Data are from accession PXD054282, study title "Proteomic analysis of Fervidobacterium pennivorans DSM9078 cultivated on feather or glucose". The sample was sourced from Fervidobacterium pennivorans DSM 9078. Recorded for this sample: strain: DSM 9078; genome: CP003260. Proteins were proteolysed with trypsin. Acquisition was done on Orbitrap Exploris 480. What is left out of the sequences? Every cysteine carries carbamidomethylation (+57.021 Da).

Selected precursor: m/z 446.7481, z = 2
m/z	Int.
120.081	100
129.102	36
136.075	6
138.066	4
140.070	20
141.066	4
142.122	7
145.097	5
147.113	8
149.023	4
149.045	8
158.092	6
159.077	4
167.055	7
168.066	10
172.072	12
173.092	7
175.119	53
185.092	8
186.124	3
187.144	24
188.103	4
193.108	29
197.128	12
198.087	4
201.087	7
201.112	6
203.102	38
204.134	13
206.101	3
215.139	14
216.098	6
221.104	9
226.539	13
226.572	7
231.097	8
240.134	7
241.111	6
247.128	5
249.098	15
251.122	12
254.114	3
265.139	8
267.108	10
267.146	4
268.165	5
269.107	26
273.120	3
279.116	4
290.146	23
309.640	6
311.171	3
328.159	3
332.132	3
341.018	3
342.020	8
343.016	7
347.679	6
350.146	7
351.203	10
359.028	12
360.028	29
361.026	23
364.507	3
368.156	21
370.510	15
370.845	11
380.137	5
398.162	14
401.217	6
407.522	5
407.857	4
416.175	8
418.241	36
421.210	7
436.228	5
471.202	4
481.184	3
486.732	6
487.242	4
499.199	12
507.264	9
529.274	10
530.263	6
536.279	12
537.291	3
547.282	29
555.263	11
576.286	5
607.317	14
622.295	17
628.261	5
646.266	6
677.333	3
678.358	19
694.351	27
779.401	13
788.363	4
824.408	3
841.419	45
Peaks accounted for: y1 147.113, y2 204.134, y3 351.203, y5^2 240.134, y6 536.279, y7 607.317, y8 678.358, y9 779.401, b2 215.139, y1-H2O 129.102, y2-H2O 186.124, b2-H2O 197.128, b3-H2O 268.165, a2 187.144, imm. F 120.081
Interpretation: ITAAGGAFGK
Match confidence: 0.98
Other possibilities: none in contention
Mods: none
Formula: C40H65N11O12
Calculated monoisotopic mass: 891.4814 Da
Precursor mass error: +0.3 ppm
Matched intensity: 25%
Source protein: D-glycerate permease (Ferpe_1488, H9UDG4)
Taxon: Fervidobacterium pennivorans
Specificity: one end was not made by the enzyme
Order not shown by the fragments: G6-A7